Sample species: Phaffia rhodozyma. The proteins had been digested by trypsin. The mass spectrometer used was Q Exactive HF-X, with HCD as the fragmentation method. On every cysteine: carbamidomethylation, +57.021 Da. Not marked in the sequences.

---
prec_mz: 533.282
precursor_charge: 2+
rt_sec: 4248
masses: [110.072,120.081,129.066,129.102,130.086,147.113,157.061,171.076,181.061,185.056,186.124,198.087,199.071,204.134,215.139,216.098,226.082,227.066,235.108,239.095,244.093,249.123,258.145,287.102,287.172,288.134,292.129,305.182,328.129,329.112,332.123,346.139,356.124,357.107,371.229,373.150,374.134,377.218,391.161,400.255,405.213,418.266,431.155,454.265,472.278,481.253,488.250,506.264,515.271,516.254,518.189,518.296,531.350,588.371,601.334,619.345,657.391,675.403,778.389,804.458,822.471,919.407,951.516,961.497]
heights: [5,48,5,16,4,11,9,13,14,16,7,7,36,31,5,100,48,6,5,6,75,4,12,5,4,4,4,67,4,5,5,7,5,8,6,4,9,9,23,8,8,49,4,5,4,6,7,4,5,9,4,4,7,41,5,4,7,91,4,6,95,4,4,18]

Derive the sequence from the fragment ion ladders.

The precursor's neutral mass is 1064.549 Da, given m/z 533.282 and charge 2+.

The y series is read from the C-terminus and starts from water plus a proton (19.018):
y1 147.113: +128.095 = K
y2 204.134: +57.021 = G
y3 305.182: +101.048 = T
y4 418.266: +113.084 = L/I
y5 531.350: +113.084 = L/I
y6 588.371: +57.021 = G
y7 675.403: +87.032 = S
y8 822.471: +147.068 = F
y9 951.516: +129.045 = E
What is left from the last y ion to MH+: 114.04 = N

Take a proton (1.007) as the start and read the b series from the N-terminus:
b2 244.093: +243.086 = a gap that may be D + Q, or E + N, or G + W (this step gives no order)
b3 391.161: +147.068 = F

Record: peptide NEFSGILTGK, matched; mass 1064.550 Da, calculated. The masses do not tell L from I, so that choice is not read from the ladders.

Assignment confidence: firm
Peak identities:
- 147.113: y1
- 204.134: y2
- 305.182: y3
- 418.266: y4
- 531.350: y5
- 588.371: y6
- 675.403: y7
- 822.471: y8
- 951.516: y9
- 244.093: b2
- 391.161: b3
- 129.102: y1-H2O
- 130.086: y1-NH3
- 186.124: y2-H2O
- 287.172: y3-H2O
- 400.255: y4-H2O
- 657.391: y7-H2O
- 804.458: y8-H2O
- 226.082: b2-H2O
- 227.066: b2-NH3
- 373.150: b3-H2O
- 374.134: b3-NH3
- 518.189: b5-NH3
- 216.098: a2
- 215.139: LT internal
- 235.108: FS internal
- 258.145: SGI internal
- 292.129: FSG internal
- 371.229: SGIL internal
- 405.213: FSGI internal
- 120.081: imm(F)